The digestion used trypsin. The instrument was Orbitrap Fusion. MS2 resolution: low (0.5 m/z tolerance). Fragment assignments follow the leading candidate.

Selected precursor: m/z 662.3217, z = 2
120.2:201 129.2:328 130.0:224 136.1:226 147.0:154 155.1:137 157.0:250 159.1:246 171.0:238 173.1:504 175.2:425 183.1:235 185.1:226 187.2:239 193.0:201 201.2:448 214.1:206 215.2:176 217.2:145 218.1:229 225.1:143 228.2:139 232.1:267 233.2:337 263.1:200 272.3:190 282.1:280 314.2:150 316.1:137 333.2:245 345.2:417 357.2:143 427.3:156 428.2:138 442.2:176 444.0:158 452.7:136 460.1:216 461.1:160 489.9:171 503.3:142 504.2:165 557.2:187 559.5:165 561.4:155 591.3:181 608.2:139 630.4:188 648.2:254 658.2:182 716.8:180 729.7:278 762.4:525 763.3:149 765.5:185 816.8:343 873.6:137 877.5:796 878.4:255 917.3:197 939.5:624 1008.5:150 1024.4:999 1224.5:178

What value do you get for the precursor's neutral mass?
Using (m/z − 1.00728) × 2, the mass is 1322.629 Da.

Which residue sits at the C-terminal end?
Residue: arginine (R).

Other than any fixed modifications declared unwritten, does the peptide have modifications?
No, nothing to report.

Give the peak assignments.
y1 +R (175.2), y2 +G (232.1), y3 +I (345.2), y4 +D (460.1), y5 +M (591.3), y7 +NG (762.4), y8 +D (877.5), y9 +F (1024.4), y11 +SI (1224.5), b2 +VS (187.2), y1-H2O (157.0), y2-H2O (214.1), b3-H2O (282.1), a2 (159.1), a3 (272.3), imm(F) (120.2), y7 isotope (763.3), y8 isotope (878.4)

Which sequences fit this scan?
#1 VSIFDNGMDIGR (99%)

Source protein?
CalR5 (MSMEI_4353, I7FQ28), residues 295 to 306.

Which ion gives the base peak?
That's y9 at m/z 1024.4, in other words the last 9 residues (FDNGMDIGR), charge 1+.

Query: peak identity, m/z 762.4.
At m/z 762.4 the ion is y7, which denotes the last 7 residues (NGMDIGR), charge 1+.